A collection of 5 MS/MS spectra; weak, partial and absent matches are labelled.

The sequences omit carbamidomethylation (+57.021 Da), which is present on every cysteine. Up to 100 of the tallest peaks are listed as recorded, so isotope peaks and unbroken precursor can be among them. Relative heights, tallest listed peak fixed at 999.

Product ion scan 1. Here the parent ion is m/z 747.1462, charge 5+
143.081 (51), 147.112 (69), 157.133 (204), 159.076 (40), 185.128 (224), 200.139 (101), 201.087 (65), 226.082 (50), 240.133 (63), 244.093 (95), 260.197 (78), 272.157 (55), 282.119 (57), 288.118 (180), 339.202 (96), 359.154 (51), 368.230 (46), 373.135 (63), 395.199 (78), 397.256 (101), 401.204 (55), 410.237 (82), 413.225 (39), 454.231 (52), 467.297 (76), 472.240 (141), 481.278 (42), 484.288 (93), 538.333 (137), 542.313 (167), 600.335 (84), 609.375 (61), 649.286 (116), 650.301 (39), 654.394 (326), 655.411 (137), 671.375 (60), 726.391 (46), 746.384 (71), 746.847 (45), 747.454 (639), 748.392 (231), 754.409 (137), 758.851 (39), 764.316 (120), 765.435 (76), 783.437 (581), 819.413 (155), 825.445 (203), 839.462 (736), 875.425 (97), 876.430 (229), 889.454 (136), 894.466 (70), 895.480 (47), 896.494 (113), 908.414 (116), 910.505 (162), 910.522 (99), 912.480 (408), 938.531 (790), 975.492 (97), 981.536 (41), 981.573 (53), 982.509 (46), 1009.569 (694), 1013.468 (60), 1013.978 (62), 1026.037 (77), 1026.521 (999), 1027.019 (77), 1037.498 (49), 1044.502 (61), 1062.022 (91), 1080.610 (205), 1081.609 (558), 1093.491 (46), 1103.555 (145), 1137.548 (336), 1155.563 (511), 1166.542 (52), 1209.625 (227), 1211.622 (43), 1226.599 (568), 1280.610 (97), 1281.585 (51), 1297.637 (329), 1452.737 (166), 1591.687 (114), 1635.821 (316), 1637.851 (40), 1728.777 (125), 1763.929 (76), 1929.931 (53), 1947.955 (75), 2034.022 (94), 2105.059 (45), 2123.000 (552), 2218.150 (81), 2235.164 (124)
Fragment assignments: 2123.000 y21+, 1728.777 y17+, 764.316 y8+, 649.286 y7+, 908.414 y18++, 1591.687 b16-H2O+, 1062.022 y21++, 1013.978 y20++ iso1, 1013.468 y20++, 758.851 y15++
ID: QEASTGQSPEDHASLAPPLSPDHSSLEAKDGESGGSR [0.60]; or another sequence or form [0.40]

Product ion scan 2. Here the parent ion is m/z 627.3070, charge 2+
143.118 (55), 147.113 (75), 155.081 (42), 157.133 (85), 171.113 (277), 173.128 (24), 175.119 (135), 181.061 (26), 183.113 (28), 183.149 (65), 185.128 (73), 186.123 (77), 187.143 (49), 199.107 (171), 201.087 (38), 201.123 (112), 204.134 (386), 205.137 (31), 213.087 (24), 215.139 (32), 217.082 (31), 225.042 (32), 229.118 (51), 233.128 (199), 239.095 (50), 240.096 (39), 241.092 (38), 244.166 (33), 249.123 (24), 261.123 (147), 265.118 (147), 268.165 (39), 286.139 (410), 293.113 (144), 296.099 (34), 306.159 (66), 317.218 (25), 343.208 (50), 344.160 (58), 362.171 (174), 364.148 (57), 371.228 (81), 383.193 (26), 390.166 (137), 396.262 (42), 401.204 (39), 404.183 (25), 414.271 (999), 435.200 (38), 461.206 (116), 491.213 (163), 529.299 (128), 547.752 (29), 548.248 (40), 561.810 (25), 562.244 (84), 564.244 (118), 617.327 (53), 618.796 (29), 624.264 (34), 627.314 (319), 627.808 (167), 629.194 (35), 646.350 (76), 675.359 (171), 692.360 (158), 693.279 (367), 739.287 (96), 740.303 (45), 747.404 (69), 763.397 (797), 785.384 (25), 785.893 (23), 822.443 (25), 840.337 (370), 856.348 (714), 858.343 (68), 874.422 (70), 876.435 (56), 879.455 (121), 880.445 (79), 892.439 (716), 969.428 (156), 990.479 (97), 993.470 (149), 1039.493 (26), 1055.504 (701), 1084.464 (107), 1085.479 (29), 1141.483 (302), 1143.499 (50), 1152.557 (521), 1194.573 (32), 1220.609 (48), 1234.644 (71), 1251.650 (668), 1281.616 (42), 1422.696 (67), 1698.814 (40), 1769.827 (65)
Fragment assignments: 414.271 y4+, 763.397 y7+, 892.439 y8+, 1055.504 y9+, 1152.557 y10+, 204.134 y2+, 840.337 b7+, 171.113 a2+, 233.128 internal-PY-CO, 362.171 b3+, 199.107 b2+, 491.213 b4+, 692.360 y6+, 261.123 internal-PY, 265.118 internal-YE-CO, 293.113 internal-YE, 390.166 internal-PYE, 529.299 y5+, 461.206 internal-PYEA, 739.287 internal-PYEAYD, 562.244 b5+, 186.123 y2-H2O+, 147.113 y1+, 874.422 y8-H2O+, 344.160 b3-H2O+, 364.148 internal-YEA, 396.262 y4-H2O+, 268.165 internal-PIG, 201.087 internal-EA, 624.264 internal-PYEAY, 205.137 y2+ iso1, 618.796 precursor-NH3++, 383.193 internal-DPIG, 317.218 y3+, 213.087 internal-DP
ID: TPYEAYDPIGK [0.99]
Formula: C58H84N12O19
Monoisotopic mass: 1252.5976 Da
Order not shown by the fragments: none

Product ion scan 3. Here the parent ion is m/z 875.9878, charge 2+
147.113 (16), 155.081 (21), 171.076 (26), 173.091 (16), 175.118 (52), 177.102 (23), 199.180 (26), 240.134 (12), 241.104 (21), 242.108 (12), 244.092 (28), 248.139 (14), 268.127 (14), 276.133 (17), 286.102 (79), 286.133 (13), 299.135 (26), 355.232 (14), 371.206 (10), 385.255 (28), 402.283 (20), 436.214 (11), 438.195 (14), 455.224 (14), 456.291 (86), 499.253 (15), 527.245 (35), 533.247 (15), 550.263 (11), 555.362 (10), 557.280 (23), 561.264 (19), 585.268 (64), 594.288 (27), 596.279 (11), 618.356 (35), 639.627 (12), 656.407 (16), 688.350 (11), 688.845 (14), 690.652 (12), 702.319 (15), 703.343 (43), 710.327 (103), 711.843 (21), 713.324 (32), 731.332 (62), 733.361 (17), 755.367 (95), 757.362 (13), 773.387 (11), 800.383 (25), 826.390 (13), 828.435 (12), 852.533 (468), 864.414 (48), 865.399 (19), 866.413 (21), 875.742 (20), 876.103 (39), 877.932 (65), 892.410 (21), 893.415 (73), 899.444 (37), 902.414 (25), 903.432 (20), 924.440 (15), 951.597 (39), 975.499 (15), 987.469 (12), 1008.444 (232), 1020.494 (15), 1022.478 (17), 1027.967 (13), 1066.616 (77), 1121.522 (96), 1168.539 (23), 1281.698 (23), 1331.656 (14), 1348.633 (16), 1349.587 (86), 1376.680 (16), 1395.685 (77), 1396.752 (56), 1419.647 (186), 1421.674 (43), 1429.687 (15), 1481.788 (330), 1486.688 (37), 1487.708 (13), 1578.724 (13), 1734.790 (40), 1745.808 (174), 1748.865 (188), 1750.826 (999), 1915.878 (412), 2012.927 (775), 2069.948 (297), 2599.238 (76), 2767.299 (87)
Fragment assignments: 852.533 y8+, 456.291 y4+, 1066.616 y10+, 1396.752 y13+, 175.118 y1+, 951.597 y9+, 899.444 b8+, 385.255 y3+, 199.180 a2+, 800.383 b7+, 1281.698 y12+, 656.407 y6+, 355.232 b3+, 555.362 y5+
ID: LLQDSQDVPVTVAPLR [0.90]
Formula: C77H131N21O25
Monoisotopic mass: 1749.9625 Da
Order not shown by the fragments: L1-Q3, S5-Q6, P9-V10, P14-L15

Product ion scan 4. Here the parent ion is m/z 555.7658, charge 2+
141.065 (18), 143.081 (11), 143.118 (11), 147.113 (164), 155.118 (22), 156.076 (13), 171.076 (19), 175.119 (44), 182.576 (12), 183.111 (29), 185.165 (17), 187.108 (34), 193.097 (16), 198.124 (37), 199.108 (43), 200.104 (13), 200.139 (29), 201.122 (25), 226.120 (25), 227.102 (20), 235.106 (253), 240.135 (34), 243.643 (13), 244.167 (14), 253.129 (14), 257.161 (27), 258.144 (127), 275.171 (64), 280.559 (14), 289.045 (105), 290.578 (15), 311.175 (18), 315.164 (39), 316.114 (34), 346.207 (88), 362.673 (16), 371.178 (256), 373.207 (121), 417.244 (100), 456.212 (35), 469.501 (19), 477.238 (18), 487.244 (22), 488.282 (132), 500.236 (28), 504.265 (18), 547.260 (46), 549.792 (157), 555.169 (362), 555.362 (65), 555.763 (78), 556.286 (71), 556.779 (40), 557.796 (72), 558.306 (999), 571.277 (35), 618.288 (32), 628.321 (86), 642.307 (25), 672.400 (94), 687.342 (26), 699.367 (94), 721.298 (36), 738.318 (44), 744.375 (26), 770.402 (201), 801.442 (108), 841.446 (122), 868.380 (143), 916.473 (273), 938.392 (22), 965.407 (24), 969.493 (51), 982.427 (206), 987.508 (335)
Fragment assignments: 982.427 y8+, 147.113 y1+, 868.380 y7+, 258.144 y2-H2O+, 373.207 y3+, 555.763 precursor++, 738.318 b6+, 721.298 b6-NH3+, 618.288 y5+, 226.120 b2-NH3+, 965.407 y8-NH3+, 487.244 y4+
ID: KNSYMNPEK [0.99]
Formula: C47H75N13O16S
Monoisotopic mass: 1109.5175 Da
Order not shown by the fragments: S3-Y4, P7-E8

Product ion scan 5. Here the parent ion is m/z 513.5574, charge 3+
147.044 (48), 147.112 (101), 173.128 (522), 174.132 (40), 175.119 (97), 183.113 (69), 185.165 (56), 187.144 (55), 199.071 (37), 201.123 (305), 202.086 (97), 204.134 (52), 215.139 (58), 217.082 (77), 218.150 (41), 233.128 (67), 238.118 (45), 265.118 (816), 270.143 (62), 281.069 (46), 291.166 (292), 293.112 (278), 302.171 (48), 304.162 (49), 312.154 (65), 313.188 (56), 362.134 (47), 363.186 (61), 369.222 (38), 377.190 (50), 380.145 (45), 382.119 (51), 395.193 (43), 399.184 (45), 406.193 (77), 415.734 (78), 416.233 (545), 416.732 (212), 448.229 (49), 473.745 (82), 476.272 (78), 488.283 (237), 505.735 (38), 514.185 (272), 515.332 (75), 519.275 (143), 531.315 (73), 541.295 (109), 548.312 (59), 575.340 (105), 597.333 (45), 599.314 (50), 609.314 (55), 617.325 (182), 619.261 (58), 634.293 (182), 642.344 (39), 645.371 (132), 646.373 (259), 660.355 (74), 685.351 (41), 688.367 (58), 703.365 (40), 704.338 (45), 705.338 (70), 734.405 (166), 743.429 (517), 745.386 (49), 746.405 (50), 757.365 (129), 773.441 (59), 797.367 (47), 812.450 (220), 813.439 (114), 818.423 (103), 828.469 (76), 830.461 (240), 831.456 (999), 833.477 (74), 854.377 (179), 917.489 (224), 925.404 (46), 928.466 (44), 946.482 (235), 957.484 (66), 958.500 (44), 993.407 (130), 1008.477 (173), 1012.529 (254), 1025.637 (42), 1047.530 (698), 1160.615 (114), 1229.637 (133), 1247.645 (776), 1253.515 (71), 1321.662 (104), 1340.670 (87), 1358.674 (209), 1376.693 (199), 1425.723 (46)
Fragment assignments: 201.123 y2-NH3+, 993.407 y8+, 147.112 y1+, 1253.515 y10+, 704.338 y6+, 218.150 y2+
ID: DGLPYCEADYHAK [0.90]
Formula: C67H95N17O23S
Monoisotopic mass: 1537.6507 Da
Order not shown by the fragments: D1-L3, P4-Y5, C6-E7, A8-H11

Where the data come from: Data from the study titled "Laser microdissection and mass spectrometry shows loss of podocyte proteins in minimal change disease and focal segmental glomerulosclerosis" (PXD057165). Source species: Homo sapiens. Digestion: trypsin. Instrument for these spectra: Q Exactive.